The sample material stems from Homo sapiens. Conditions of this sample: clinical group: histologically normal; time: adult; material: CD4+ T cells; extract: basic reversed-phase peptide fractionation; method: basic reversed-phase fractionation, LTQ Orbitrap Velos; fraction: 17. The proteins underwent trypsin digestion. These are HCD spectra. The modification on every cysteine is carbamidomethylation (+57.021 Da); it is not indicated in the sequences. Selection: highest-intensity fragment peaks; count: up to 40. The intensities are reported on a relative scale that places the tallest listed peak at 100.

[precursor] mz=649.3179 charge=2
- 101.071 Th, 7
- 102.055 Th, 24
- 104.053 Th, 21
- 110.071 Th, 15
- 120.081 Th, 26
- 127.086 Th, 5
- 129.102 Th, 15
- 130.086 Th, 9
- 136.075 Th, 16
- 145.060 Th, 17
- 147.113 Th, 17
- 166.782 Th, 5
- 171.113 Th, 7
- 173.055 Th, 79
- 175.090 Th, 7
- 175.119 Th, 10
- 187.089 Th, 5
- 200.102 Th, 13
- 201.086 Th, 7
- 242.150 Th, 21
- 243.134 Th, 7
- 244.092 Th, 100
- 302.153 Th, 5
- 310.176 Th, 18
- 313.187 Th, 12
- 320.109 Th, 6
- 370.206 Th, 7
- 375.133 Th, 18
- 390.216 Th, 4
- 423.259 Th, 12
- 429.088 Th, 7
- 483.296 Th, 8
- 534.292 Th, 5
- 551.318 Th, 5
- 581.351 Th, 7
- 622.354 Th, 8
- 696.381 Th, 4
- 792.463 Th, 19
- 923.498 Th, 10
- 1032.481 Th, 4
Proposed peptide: [Carbamyl]-EAMMGLAQIYK
Certainty: 0.50
Lower-ranked matches: [Carbamyl]-EAMMGLAQLYK, probability 0.50
Interpreted peaks (first sequence): 101.07 is imm(Q), 102.06 is imm(E), 104.05 is imm(M), 129.10 is y1-H2O, 130.09 is y1-NH3, 136.08 is imm(Y), 145.06 is a1, 147.11 is y1, 171.11 is GL internal, 173.06 is b1, 200.10 is AQ internal, 242.15 is QI internal, 244.09 is b2, 302.15 is MGL internal, 310.18 is y2, 313.19 is LAQ internal, 320.11 is MMG internal, 370.21 is GLAQ internal, 375.13 is b3, 423.26 is y3, 534.29 is y4-NH3, 551.32 is y4, 622.35 is y5, 792.46 is y7, 923.50 is y8